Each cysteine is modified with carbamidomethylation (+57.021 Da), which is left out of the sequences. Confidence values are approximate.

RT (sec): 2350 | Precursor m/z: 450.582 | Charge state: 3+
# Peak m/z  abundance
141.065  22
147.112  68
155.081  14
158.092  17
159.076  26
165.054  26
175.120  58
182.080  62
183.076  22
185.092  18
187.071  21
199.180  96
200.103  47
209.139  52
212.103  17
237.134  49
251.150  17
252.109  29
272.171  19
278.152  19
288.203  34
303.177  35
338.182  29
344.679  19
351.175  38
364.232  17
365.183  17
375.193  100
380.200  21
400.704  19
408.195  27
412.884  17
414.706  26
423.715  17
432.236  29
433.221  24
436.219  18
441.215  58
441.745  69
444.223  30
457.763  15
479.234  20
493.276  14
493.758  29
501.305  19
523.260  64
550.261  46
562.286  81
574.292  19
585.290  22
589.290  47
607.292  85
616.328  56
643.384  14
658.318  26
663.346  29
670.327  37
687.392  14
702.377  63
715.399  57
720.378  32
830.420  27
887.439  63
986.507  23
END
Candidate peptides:
1) LIHVSHLNASMK [secure]
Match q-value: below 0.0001
Observed mass: 1348.724 Da
Fragment assignments: 147.112 [y1] | 199.180 [a2] | 278.152 [y2] | 338.182 [internal SHL] | 364.232 [b3] | 365.183 [y3] | 375.193 [y10^3] | 400.704 [y7^2] | 412.884 [y11^3] | 436.219 [y4] | 444.223 [y8^2] | 457.763 [b8^2] | 493.276 [b9^2] | 493.758 [y9^2] | 550.261 [y5] | 562.286 [y10^2] | 663.346 [y6] | 687.392 [b6] | 887.439 [y8] | 986.507 [y9]
Further peaks fit a co-eluting peptide: ADVDISGPK, charge 2, m/z 451.23; its peaks: 187.071 [b2] | 501.305 [y5] | 616.328 [y6] | 715.399 [y7] | 830.420 [y8]

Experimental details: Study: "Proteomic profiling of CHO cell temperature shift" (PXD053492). The sample analysed here came from Cricetulus griseus. Conditions of this sample: strain: CHO-K1 (monoclonal antibody producing); material: cells; medium: SFM-II; treatment: temperature shift to 31 °C. Enzyme: trypsin. Acquired on Orbitrap Eclipse with HCD.